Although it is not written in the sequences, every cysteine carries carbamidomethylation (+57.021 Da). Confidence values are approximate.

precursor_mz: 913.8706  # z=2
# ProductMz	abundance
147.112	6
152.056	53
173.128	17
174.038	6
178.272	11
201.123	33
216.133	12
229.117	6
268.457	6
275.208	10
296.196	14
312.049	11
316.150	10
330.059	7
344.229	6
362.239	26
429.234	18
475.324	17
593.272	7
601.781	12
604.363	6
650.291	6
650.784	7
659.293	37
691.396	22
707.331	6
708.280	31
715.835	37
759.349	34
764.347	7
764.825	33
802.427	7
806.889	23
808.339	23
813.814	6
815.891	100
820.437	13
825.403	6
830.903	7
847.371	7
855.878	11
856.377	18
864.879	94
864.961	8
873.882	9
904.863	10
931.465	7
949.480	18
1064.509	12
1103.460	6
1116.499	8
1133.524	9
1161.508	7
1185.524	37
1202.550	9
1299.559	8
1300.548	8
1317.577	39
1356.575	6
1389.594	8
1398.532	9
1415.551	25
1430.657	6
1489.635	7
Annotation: 147.112: y(1); 173.128: a(2); 201.123: b(2); 216.133: internal SK; 229.117: internal ID; 275.208: y(2); 296.196: b(3)-H2O; 316.150: internal SID; 344.229: y(3)-H2O; 362.239: y(3); 429.234: b(4); 475.324: y(4); 604.363: y(5); 691.396: y(6); 708.280: y(12)-H3PO4 2+; 764.825: y(13)-H3PO4 2+; 802.427: y(7)-H2O; 808.339: y(14)-H3PO4 2+; 813.814: y(13) 2+; 820.437: y(7); 864.879: precursor-H3PO4 2+; 904.863: precursor-H2O 2+; 931.465: y(8)-H2O; 949.480: y(8); 1064.509: y(9); 1133.524: y(10)-H3PO4; 1415.551: y(12)-H3PO4
Sequence: ISIDS[Phospho]S[Phospho]DEESELSKK (confidence 99%)
Elemental formula: C68H117N17O37P2
Precursor mass error: -0.3 ppm
Matched intensity: 45%
Precursor neutral mass: 1825.727 Da

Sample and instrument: Organisms in this study: Saccharomyces cerevisiae and Homo sapiens. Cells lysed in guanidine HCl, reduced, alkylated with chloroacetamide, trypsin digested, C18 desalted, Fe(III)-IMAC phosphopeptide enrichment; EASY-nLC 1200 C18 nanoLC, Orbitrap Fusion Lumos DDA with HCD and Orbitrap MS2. Sample details: extract: phosphopeptides (Fe(III)-IMAC enrichment). Instrument: Orbitrap Fusion Lumos.